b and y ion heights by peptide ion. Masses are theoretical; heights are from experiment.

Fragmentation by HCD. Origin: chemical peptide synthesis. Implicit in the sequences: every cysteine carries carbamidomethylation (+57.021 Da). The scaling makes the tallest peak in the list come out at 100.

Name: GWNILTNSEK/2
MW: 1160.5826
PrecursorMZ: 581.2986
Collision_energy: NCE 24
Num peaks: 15
147.11 4 y1
244.11 61 b2
276.16 2 y2
358.15 48 b3
363.19 4 y3
459.75 7 y8^2
471.24 23 b4
477.23 13 y4
552.79 2 y9^2
578.28 47 y5
584.32 7 b5
685.37 2 b6
691.36 100 y6
804.45 36 y7
918.49 81 y8

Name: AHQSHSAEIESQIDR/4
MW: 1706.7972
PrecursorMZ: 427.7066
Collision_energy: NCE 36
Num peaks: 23
175.12 88 y1
202.12 2 y3^2
209.10 58 b2
281.13 19 b5^2
290.15 56 y2
324.65 48 b6^2
337.16 20 b3
360.16 39 b7^2
393.18 1 b11^3
403.23 93 y3
424.19 7 b4
424.69 100 b8^2
481.23 9 b9^2
531.29 17 y4
545.75 3 b10^2
546.26 2 y14^3
561.25 10 b5
618.32 28 y5
648.28 9 b6
719.32 12 b7
747.36 2 y6
848.36 43 b8
961.45 5 b9

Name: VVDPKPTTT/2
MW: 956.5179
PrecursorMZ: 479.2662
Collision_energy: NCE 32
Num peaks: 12
120.07 18 y1
199.14 31 b2
221.11 7 y2
314.17 12 b3
322.68 6 y6^2
419.21 74 y4
547.31 14 y5
644.36 100 y6
737.42 2 b7
759.39 18 y7
838.47 2 b8
858.46 4 y8

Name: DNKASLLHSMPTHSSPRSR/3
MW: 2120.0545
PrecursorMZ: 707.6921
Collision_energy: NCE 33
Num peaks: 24
175.12 26 y1
230.08 8 b2
345.19 4 y6^2
358.17 7 b3
413.72 4 y7^2
429.21 20 b4
512.77 20 y9^2
515.30 2 y4
516.24 4 b5
578.29 12 y10^2
621.80 42 y11^2
629.33 10 b6
689.37 8 y6
690.33 93 y12^2
716.85 5 b13^2
742.41 5 b7
746.88 54 y13^2
803.42 30 y14^2
826.43 5 y7
846.93 100 y15^2
882.45 99 y16^2
946.50 8 y17^2
1024.53 10 y9
1242.60 3 y11